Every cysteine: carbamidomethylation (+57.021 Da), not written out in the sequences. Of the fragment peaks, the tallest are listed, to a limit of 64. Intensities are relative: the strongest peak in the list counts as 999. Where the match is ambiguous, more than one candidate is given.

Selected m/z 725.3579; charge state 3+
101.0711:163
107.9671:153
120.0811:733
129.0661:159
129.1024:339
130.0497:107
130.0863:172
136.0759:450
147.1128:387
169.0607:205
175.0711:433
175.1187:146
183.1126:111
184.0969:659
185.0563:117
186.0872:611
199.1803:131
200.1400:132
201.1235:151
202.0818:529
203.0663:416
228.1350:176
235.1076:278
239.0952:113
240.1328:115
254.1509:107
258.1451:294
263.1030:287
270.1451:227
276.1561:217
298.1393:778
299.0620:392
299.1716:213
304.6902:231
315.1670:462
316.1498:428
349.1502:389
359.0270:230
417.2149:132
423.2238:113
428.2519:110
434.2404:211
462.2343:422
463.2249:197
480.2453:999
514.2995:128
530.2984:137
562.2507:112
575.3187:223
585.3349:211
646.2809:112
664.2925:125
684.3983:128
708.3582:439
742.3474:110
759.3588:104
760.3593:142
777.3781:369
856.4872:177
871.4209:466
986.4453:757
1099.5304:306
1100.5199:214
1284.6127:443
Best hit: DSIFSNLIGQLDYK[Succinyl]GFEK
How sure: 0.99
Precursor mass error: -2.8 ppm
Precursor neutral mass: 2173.052 Da
Residues whose order the peaks leave open: D1-S2, F4-N6, G9-Q10
What each peak is: y1 (147.1128), y2 (276.1561), y3 (423.2238), y4 (480.2453), y5 (708.3582), y6 (871.4209), y7 (986.4453), y8 (1099.5304), y10 (1284.6127), b2 (203.0663), b3 (316.1498), b6 (664.2925), b7 (777.3781), y1-18 (129.1024), y1-17 (130.0863), y2-18 (258.1451), y4-18 (462.2343), b2-18 (185.0563), b3-18 (298.1393), b6-18 (646.2809), a2 (175.0711), internal SI-18 (183.1126), internal GQ (186.0872), internal NL-28 (200.1400), internal SI (201.1235), internal SN (202.0818), internal NL (228.1350), internal FS (235.1076), internal IGQ (299.1716), internal SNL (315.1670), internal FSN (349.1502), internal SNLI (428.2519), internal K[Succinyl]GFE (562.2507), imm Q (101.0711), imm F (120.0811), imm Y (136.0759)

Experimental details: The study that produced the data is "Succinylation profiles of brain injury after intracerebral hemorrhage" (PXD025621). Source organism: Mus musculus. Sample details: strain: C57BL/6; material: brain tissue; treatment: sham (saline injection); time: 3 days after surgery; extract: succinyllysine-enriched peptides. Proteins were proteolysed with trypsin. Acquisition details: instrument Q Exactive HF, fragmentation HCD.